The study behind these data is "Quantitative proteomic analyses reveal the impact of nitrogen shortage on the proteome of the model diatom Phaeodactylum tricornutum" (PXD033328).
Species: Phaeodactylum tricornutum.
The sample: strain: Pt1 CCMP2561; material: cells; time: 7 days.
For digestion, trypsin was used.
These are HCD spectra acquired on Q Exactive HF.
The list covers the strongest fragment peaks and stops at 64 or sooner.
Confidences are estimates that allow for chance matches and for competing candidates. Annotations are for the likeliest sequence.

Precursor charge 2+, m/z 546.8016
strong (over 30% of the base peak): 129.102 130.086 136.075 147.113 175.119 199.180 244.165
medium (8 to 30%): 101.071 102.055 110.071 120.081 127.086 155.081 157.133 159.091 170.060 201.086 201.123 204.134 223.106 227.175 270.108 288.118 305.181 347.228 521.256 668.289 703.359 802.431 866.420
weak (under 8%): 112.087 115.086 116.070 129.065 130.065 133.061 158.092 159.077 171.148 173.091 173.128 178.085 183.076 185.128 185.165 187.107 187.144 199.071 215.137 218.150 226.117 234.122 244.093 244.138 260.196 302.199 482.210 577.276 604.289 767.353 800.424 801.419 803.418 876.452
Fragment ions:
- 147.11: y1
- 204.13: y2
- 305.18: y3
- 521.26: y5
- 668.29: y6
- 767.35: y7
- 866.42: y8
- 227.18: b2
- 129.10: y1-H2O
- 130.09: y1-NH3
- 187.11: y2-NH3
- 604.29: y6-CH4SO
- 703.36: y7-CH4SO
- 802.43: y8-CH4SO
- 199.18: a2
- 270.11: int. ETG-H2O
- 288.12: int. ETG
- 102.06: immonium E
Possible sequences:
1. LIVVM(+15.99)SETGK, 0.99
PTMs: oxidation on M5 | Backbone bonds with an ion: 7 of 9 | Protein: Pyruvate kinase (PK4, Q2TSW7) | Organism: Phaeodactylum tricornutum | Residues the ladder does not order: S6-E7